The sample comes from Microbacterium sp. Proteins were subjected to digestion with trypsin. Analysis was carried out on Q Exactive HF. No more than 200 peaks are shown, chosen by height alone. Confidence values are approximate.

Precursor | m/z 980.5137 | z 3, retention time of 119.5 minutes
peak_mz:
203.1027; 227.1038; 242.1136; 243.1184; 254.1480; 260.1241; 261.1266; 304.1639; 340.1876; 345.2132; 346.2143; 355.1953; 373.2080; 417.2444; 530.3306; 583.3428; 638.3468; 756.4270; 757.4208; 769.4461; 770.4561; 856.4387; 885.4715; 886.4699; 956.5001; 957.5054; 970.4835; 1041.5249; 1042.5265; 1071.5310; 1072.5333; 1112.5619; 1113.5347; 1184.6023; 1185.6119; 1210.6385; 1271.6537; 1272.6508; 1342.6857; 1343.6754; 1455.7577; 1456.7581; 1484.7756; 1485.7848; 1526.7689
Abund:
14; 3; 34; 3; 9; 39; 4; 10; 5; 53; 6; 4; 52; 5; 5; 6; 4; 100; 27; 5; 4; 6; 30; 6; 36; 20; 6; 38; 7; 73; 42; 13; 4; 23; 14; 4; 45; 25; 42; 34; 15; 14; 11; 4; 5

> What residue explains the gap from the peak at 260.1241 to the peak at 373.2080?
The residue mass of leucine or isoleucine (L/I) is 113.0841, which matches the gap of 113.0839.

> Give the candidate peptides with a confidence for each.
TTGIPLSVTSAAENAAIASLDAEPELLER
Probability: 0.99

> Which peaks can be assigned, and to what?
304.1639 [y2] | 417.2444 [y3] | 530.3306 [y4] | 756.4270 [y6] | 885.4715 [y7] | 956.5001 [y8] | 1071.5310 [y9] | 1184.6023 [y10] | 1271.6537 [y11] | 1455.7577 [y13] | 856.4387 [y16(2+)] | 203.1027 [b2] | 260.1241 [b3] | 373.2080 [b4] | 583.3428 [b6] | 769.4461 [b8] | 1342.6857 [b14] | 1484.7756 [b16] | 242.1136 [b3-H2O] | 355.1953 [b4-H2O] | 1210.6385 [b13-H2O] | 345.2132 [a4] | 1456.7581 [a16] | 227.1038 [int(EP)] | 340.1876 [int(PEL)] | 243.1184 [b3-H2O iso1] | 261.1266 [b3 iso1] | 346.2143 [a4 iso1] | 770.4561 [b8 iso1] | 886.4699 [y7 iso1] | 957.5054 [y8 iso1] | 1072.5333 [y9 iso1] | 1185.6119 [y10 iso1] | 1272.6508 [y11 iso1] | 1485.7848 [b16 iso1]

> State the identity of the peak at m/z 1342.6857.
Peak at m/z 1342.6857, assigned b14: the first 14 residues (TTGIPLSVTSAAEN), charge 1+.

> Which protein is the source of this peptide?
Aromatic amino acid aminotransferase (pat, A0A4Y4B141, Microbacterium maritypicum), residues 261 to 289; number of other genes with the same peptide: 1.

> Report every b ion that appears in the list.
b2, b3, b4, b6, b8, b14 and b16.

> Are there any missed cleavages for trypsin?
It has none.